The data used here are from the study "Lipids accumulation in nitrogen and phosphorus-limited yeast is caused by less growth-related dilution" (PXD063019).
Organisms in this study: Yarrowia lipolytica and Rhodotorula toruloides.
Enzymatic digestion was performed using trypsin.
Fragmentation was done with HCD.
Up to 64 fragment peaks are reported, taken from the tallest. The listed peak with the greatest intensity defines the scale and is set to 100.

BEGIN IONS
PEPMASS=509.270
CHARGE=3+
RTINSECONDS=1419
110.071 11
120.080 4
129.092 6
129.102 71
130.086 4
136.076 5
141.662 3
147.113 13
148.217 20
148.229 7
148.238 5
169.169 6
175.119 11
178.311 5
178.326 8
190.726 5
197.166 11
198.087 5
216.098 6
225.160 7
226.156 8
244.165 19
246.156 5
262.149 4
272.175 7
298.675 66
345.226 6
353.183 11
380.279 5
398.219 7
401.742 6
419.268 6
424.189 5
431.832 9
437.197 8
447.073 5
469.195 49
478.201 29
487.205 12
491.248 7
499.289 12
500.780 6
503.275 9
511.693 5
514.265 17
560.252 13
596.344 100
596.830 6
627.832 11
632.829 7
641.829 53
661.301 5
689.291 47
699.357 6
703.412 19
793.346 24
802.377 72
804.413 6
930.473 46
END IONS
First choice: SSNRDELKPPSAPK (0.99)
Formula: C64H108N20O23
Calculated monoisotopic mass: 1524.7896 Da
Share of listed intensity explained: 60%
Bond coverage: 7 of 13
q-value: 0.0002
Species: Rhodotorula toruloides
Precursor neutral mass: 1524.788 Da
Residues the ladder does not order: S1-D5, P10-A12
Explained peaks: 129.102 y1-H2O, 130.086 y1-NH3, 147.113 y1, 226.156 y2-H2O, 244.165 y2, 298.675 y6^2+, 353.183 internal PPSA, 419.268 y8^2+, 499.289 y5, 503.275 p-H2O^3+, 514.265 b9^2+, 560.252 b5, 596.344 y6, 632.829 b12-H2O^2+, 641.829 b12^2+, 689.291 b6, 802.377 b7, 930.473 b8